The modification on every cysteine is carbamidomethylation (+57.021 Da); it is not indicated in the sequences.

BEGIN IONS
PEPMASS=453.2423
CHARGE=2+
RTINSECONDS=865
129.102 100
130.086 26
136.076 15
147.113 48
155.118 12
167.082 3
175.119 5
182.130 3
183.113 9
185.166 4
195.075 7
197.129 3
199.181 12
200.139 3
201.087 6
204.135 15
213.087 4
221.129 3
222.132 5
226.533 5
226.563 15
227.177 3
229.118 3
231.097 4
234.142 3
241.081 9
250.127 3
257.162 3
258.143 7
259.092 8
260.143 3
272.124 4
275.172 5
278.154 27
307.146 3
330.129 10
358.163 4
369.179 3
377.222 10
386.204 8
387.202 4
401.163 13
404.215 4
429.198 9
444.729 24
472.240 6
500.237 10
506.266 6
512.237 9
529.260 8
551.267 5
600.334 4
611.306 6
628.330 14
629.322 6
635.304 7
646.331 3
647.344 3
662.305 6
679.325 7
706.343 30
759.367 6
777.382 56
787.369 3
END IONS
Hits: {"KAAEEVMK": "99%"}
Modifications: none
Formula: C38H68N10O13S
Calculated mass: 904.4688 Da
Explained intensity: 68%
Backbone bonds with an ion: 7 of 7
Measured neutral mass: 904.470 Da
Order not shown by the fragments: none
Assignments: y1 at 147.113; y2 at 278.154; y3 at 377.222; y4 at 506.266; y5 at 635.304; y6 at 706.343; y7 at 777.382; b2 at 200.139; b5 at 529.260; b6 at 628.330; b7 at 759.367; y1-H2O at 129.102; y1-NH3 at 130.086; y2-H2O at 260.143; b2-H2O at 182.130; b2-NH3 at 183.113; b5-NH3 at 512.237; b6-NH3 at 611.306; a6 at 600.334; precursor-NH3++ at 444.729; int. AE at 201.087; int. EV at 229.118; int. EE-CO at 231.097; int. EE-H2O at 241.081; int. EE at 259.092; int. AAE at 272.124; int. AEE at 330.129; int. EEV at 358.163; int. AEEV at 429.198

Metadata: The sample derives from Fervidobacterium pennivorans DSM 9078. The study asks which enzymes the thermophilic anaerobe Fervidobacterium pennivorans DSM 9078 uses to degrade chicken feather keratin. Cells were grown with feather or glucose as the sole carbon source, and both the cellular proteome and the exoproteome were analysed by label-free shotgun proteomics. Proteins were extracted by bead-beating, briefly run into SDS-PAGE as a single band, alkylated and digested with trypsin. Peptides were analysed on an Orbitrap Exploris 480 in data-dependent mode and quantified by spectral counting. Sample details: strain: DSM 9078; genome: CP003260. Proteolysis was carried out with trypsin. The data come from Orbitrap Exploris 480.